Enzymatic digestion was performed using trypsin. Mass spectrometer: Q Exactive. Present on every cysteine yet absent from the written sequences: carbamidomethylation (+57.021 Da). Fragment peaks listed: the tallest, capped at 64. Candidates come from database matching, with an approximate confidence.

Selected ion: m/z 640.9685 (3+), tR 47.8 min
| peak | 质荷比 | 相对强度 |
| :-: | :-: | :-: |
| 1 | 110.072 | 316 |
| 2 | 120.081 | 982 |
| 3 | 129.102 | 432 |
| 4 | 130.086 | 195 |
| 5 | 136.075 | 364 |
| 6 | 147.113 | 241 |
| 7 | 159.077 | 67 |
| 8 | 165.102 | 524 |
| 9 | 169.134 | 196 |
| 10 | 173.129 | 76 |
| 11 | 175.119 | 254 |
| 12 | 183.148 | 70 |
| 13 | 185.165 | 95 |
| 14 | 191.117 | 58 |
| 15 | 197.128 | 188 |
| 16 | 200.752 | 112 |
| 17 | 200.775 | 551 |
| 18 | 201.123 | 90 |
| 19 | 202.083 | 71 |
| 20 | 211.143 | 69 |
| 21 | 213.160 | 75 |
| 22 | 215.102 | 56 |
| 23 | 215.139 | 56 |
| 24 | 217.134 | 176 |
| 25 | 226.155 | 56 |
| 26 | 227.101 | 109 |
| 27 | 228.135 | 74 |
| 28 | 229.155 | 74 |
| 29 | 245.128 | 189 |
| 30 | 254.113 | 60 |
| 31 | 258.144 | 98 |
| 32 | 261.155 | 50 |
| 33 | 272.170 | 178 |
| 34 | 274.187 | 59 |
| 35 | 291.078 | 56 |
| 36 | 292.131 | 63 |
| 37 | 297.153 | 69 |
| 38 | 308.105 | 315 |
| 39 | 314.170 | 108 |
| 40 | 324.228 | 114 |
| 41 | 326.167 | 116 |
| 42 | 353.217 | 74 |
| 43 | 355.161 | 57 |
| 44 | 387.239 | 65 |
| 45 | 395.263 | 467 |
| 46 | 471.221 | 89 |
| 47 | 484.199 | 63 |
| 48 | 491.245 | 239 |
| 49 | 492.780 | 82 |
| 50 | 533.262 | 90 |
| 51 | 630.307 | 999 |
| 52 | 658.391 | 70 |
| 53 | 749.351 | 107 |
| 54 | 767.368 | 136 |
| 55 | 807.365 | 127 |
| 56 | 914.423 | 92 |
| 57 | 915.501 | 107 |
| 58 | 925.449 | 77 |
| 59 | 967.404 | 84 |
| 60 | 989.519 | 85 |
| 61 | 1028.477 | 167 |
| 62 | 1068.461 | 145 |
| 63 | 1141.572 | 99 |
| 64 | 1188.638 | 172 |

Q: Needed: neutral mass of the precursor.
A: Taking the proton mass 1.00728 off the m/z and then multiplying by 3 gives 1919.884 Da.

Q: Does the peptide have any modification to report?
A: None to report.

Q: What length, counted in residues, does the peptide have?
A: Length: 17 residues.

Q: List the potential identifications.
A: FCINSASINFHPAGEEK (confidence 0.99)

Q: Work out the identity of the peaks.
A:
- Imm-H, 110.07
- Imm-F, 120.08
- y1-18, 129.10
- y1-17, 130.09
- y1, 147.11
- y2-18, 258.14
- b2, 308.11
- PAGE internal, 355.16
- PAGEE internal, 484.20
- y5, 533.26
- y6, 630.31
- y7-18, 749.35
- y7, 767.37
- y8, 914.42
- y9, 1028.48
- y10, 1141.57

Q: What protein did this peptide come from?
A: Peptide-methionine (R)-S-oxide reductase (LOC724494, A0A7M7LN81), residues 175 to 191.